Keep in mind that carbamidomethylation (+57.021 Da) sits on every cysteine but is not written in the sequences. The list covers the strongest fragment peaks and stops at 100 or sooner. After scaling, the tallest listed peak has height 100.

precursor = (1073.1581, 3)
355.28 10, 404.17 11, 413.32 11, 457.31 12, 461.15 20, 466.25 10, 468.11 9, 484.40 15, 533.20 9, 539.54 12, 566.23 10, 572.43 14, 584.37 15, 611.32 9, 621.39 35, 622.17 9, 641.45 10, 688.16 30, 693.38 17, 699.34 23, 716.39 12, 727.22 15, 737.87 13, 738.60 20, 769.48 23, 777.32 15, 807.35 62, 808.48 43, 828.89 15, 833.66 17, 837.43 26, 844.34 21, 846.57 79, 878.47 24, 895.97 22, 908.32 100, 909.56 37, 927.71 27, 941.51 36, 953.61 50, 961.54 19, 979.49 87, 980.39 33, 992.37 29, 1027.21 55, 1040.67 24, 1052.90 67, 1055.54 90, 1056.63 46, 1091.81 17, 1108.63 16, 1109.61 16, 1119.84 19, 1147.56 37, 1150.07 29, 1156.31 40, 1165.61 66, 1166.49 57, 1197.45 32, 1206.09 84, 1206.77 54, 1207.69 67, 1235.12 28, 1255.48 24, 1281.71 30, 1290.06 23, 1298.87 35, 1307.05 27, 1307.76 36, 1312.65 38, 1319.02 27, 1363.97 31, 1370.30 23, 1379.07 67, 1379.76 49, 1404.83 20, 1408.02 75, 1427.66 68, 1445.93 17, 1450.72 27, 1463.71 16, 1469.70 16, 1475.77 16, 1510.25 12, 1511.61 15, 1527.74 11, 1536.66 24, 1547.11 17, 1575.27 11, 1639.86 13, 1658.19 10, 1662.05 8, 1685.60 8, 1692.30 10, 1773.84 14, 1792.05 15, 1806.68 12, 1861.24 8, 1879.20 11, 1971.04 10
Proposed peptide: VTDADFDSKVESGVQLVDFWATWCGPCK
Posterior probability: 99%
Other contenders: -
Precursor error: -0.2 ppm | Intensity explained: 40% | Backbone bonds with an ion: 12 of 27 | Protein match: Thioredoxin (trxA, P0A0K6) | Species: Staphylococcus aureus
Fragment matches: 404.17 -> y3 | 461.15 -> y4 | 621.39 -> y5 | 807.35 -> y6 | 908.32 -> y7 | 1165.61 -> y9 | 1312.65 -> y10 | 1427.66 -> y11 | 1639.86 -> y13 | 1207.69 -> b11 | 1450.72 -> b14 | 846.57 -> b16 2+ | 895.97 -> b17 2+ | 953.61 -> b18 2+ | 1027.21 -> b19 2+ | 1206.09 -> b22 2+ | 1379.07 -> b24 2+ | 1408.02 -> b25 2+ | 837.43 -> b16-H2O 2+ | 1370.30 -> b24-H2O 2+ | 961.54 -> b9-H2O or y8-H2O | 979.49 -> y8 or b9 | 1166.49 -> y9 iso1

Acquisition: The biological material was derived from Staphylococcus aureus subsp. aureus str. Newman. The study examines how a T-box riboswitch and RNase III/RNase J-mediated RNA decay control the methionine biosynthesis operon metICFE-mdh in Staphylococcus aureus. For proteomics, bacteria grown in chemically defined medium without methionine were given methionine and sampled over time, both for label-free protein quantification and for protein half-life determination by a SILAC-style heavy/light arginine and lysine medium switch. Sample details: strain: Newman; material: cells; medium: chemically defined medium without methionine; treatment: methionine addition after methionine deprivation; dose: 10 mM methionine. The peptides result from digestion with trypsin. MS2 resolution: low (0.5 m/z tolerance).